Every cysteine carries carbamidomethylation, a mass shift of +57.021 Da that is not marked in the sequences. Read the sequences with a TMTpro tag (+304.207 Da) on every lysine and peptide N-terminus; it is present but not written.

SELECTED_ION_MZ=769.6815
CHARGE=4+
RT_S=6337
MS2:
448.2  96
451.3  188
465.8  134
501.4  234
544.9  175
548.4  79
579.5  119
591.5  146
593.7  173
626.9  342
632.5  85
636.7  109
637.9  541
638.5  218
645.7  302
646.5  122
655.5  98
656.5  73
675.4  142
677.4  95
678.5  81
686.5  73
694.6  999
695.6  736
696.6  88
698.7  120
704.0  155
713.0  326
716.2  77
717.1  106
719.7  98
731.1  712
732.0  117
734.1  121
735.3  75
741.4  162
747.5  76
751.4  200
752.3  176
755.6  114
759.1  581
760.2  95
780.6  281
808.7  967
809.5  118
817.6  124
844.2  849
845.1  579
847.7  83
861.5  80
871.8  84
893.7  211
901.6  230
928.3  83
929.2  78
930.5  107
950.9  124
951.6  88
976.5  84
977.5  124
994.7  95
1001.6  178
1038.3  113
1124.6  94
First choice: GGLLGDLASSDVAVELPFTLMHPK (0.99)
PTMs: only the fixed ones; Elemental formula: C127[13C]14H229N29[15N]4O40S; Calculated monoisotopic mass: 3074.6971 Da; Bond coverage: 12 of 23; Protein's organism: Homo sapiens; Observed mass: 3074.697 Da; Order not fixed by the main ion series: G1-D6, S10-D11, P17-H22
Marked peaks: {"451.3": "y(1) +K", "548.4": "y(2) +P", "637.9": "y(8)++", "694.6": "y(9)++ +L", "759.1": "y(10)++ +E", "808.7": "y(11)++ +V", "844.2": "y(12)++ +A", "893.7": "y(13)++ +V", "994.7": "y(15)++ +SD", "1038.3": "y(16)++ +S", "716.2": "y(17)+++ +A", "817.6": "b(6)", "930.5": "b(7) +L", "1001.6": "b(8) +A", "731.1": "b(13)++", "780.6": "b(14)++ +V", "901.6": "b(16)++ +EL"}

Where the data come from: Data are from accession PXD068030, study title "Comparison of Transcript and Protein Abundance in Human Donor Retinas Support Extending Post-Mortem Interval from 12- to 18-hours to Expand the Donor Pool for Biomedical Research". The sample material stems from Homo sapiens. Conditions of this sample: material: retina (macular punch inferior to fovea); mixed in multiplex: post-mortem interval 12 h and 18 h, 7 donors; fraction: high pH fraction 32% acetonitrile. The digestion used trypsin. Fragmentation by CID; spectra measured on Orbitrap Eclipse. MS2 resolution: low (0.5 m/z tolerance).